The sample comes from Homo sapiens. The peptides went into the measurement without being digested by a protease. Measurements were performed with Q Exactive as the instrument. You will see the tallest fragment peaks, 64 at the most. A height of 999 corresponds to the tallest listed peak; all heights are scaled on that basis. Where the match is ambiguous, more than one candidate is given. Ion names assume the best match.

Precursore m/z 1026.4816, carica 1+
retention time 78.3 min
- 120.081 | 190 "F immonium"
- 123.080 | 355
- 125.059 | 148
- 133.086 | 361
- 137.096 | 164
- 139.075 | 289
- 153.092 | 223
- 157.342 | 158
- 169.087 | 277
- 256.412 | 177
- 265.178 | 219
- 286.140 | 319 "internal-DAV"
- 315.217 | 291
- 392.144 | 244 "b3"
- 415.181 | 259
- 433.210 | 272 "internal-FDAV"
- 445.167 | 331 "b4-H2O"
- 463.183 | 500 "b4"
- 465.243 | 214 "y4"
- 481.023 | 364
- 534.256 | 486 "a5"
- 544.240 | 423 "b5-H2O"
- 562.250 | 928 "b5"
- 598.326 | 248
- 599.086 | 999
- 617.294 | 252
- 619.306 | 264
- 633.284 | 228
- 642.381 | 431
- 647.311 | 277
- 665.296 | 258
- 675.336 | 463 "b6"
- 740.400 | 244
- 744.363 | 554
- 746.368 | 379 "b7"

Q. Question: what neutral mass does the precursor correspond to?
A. 1025.474 Da = 1 × (m/z − 1.00728).

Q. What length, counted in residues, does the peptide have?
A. 9 residues.

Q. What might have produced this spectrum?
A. EFDAVLADF
Probability correct: 0.99
Other contenders: none

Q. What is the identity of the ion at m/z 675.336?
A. m/z 675.336 is labelled b6, which refers to the first 6 residues (EFDAVL), charge 1+.

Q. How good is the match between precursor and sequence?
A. Since the calculated m/z is 1026.4779, the error works out to +3.6 ppm.

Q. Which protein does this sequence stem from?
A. Regulator of cell cycle RGCC (RGCC, Q9H4X1), residues 34 to 42.